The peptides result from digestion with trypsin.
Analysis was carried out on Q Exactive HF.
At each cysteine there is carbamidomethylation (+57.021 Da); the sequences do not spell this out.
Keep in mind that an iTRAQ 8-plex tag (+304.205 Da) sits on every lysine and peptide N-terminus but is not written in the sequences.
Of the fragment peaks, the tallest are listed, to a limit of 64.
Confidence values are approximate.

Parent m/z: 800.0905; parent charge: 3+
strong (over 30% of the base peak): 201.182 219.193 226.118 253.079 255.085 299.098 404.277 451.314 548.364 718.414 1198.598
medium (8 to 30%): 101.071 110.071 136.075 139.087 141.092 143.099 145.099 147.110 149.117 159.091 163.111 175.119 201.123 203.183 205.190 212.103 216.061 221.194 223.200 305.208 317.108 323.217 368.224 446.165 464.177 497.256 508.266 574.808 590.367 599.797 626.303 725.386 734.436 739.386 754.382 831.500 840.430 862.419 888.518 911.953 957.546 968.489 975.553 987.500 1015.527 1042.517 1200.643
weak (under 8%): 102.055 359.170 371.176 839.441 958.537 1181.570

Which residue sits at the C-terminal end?
Arginine (R)

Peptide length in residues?
18 residues in total.

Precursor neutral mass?
M = (m/z − 1.00728) × 3 = 2397.250 Da.

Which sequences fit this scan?
VWQLGSPQPNFTLEGHQR (prob. 99%)

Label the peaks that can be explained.
101.071 [imm Q], 102.055 [imm E], 110.071 [imm H], 159.091 [imm W], 175.119 [y1], 359.170 [int PNF], 404.277 [b1], 497.256 [y4], 590.367 [b2], 599.797 [y10(2+)], 626.303 [y5], 718.414 [b3], 739.386 [y6], 831.500 [b4], 840.430 [y7], 888.518 [b5], 957.546 [b6-18], 958.537 [b6-17], 975.553 [b6], 987.500 [y8], 1181.570 [y10-17], 1198.598 [y10]

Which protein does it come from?
Coatomer subunit beta' (C7M84_003845, A0A423TM28), residues 169 to 186; number of other genes with the same peptide: 1.

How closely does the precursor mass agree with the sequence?
m/z calculated: 800.0905. Resulting error: 0.0 ppm.